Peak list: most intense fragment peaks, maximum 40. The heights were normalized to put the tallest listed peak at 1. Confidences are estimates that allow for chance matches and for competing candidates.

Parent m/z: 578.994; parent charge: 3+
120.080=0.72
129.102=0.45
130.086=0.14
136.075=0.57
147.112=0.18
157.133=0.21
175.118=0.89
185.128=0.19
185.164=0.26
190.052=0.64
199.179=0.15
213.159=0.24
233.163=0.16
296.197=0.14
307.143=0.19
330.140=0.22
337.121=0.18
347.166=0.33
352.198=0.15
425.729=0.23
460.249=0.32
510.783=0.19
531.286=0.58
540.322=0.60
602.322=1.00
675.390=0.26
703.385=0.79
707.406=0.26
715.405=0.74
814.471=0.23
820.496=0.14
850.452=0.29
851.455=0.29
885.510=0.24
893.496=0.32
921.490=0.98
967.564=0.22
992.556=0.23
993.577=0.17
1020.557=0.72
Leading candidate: (+43.01)-RVIQYFAVIAAIGDR [almost certain, 99%]
Modified residues: carbamylation on the N-terminus | Formula: C79H127N23O21 | Theoretical neutral mass: 1733.9577 Da | Matched intensity: 80% | Bonds covered: 10 of 14 | Protein's organism: Homo sapiens | Neutral mass: 1733.960 Da | Order not shown by the fragments: R1-Q4, G13-D14
Annotated peaks: y1 175.118, y3 347.166, y4 460.249, y5 531.286, y6 602.322, y7 715.405, y8 814.471, y9 885.510, b4 540.322, b5 703.385, b5++ 352.198, b6 850.452, b6++ 425.729, b7 921.490, b8 1020.557, b8++ 510.783, y3-NH3 330.140, a5 675.390, a7 893.496, a8 992.556, internal IA-CO 157.133, internal IA 185.128, internal VI-CO 185.164, internal VI 213.159, Imm-F 120.080, Imm-Y 136.075, b6 13C 851.455

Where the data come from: The material is from Homo sapiens. Recorded for this sample: clinical group: histologically normal; time: fetal; material: heart; extract: basic reversed-phase peptide fractionation; method: basic reversed-phase fractionation, LTQ Orbitrap Elite; fraction: 02. The proteins were cleaved with trypsin. Fragmented using HCD.